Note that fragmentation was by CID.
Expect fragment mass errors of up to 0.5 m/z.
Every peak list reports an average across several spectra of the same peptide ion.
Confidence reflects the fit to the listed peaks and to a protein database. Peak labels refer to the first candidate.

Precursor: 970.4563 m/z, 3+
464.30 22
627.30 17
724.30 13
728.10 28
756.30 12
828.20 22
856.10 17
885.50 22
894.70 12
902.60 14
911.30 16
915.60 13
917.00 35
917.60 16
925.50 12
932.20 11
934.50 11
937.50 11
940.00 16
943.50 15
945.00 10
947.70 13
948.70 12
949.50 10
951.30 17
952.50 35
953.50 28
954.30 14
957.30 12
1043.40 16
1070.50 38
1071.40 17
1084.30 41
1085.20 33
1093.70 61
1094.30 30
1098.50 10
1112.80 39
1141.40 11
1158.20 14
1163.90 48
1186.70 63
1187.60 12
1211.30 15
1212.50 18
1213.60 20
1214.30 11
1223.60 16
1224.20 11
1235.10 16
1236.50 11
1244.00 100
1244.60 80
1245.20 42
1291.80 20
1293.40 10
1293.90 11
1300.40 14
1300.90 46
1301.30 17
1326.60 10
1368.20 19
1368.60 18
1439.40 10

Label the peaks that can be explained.
ion	m/z
y4	464.30
y5	627.30
y6	756.30
y7	885.50
y9	1070.50
y10	1141.40
y18++	1043.40
y19++	1093.70
y20++	1158.20
y21++	1186.70
y22++	1244.00
y23++	1300.90
b7	724.30
b10	1098.50
b12	1326.60
b22++	1223.60
b25++	1368.20
b24-H2O++	1293.90
y9 isotope	1071.40

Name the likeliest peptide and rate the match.
Q[Gln->pyro-Glu]VVIDGETC[Carbamidomethyl]LLDILDTAGQEEYSAMR
Assignment confidence: 99%